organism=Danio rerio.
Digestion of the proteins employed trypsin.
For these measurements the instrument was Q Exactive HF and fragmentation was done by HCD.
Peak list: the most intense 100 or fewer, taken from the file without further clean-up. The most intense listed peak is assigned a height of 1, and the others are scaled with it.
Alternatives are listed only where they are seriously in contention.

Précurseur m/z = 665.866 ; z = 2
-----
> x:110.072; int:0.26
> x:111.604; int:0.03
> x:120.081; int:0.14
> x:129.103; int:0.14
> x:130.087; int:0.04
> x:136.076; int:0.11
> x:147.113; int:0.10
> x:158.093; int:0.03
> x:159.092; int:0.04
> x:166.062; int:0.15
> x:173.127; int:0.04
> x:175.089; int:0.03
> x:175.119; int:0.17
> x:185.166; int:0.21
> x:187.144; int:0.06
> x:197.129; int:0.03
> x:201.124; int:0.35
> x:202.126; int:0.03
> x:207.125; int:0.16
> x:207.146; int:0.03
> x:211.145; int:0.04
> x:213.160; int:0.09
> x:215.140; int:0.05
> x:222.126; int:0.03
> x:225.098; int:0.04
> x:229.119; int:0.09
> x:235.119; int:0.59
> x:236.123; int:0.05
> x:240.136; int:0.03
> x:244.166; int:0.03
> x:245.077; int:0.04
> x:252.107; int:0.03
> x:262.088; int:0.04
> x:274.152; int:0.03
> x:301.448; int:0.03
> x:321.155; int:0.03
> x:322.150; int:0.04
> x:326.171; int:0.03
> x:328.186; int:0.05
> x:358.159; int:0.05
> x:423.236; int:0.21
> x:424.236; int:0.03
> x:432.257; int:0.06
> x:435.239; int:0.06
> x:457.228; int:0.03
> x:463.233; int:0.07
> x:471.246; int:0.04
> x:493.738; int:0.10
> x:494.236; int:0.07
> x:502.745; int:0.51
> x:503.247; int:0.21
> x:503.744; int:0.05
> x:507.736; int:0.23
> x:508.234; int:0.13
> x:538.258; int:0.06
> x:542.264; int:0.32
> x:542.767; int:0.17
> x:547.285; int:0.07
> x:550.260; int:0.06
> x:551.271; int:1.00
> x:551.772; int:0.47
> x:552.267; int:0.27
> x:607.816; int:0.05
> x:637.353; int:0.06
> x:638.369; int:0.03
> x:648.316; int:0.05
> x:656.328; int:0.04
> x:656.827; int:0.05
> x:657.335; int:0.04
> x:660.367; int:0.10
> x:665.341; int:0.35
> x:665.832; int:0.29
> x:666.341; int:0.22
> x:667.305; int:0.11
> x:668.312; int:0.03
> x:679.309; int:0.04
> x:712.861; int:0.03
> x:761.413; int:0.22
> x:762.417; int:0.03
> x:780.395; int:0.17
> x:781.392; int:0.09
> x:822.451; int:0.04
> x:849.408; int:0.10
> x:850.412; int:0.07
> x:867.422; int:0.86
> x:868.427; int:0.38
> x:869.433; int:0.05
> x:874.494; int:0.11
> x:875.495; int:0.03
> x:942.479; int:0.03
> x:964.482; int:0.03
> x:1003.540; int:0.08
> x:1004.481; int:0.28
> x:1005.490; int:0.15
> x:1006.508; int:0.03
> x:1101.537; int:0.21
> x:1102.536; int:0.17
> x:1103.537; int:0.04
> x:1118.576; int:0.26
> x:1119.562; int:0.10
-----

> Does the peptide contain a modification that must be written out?
No, there is none to report.

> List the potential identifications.
VLDELTLDSVAR, probability 0.99

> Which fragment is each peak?
175.119 [y1] | 432.257 [y4] | 547.285 [y5] | 660.367 [y6] | 761.413 [y7] | 874.494 [y8] | 1003.540 [y9] | 1118.576 [y10] | 213.160 [b2] | 328.186 [b3] | 457.228 [b4] | 158.093 [y1-NH3] | 1101.537 [y10-NH3] | 551.271 [y10-NH3(2+)] | 607.816 [y11-NH3(2+)] | 185.166 [a2] | 358.159 [LDE internal] | 471.246 [LDEL internal] | 551.772 [y10-NH3(2+) isotope] | 762.417 [y7 isotope] | 875.495 [y8 isotope] | 1102.536 [y10-NH3 isotope] | 1103.537 [y10-NH3 2nd isotope]
Probably mixed in: DLPHSLEDFTR [z=2] - 229.119 [b2] | 326.171 [b3] | 423.236 [y3] | 538.258 [y4] | 550.260 [b5] | 667.305 [y5] | 867.422 [y7] | 1004.481 [y8]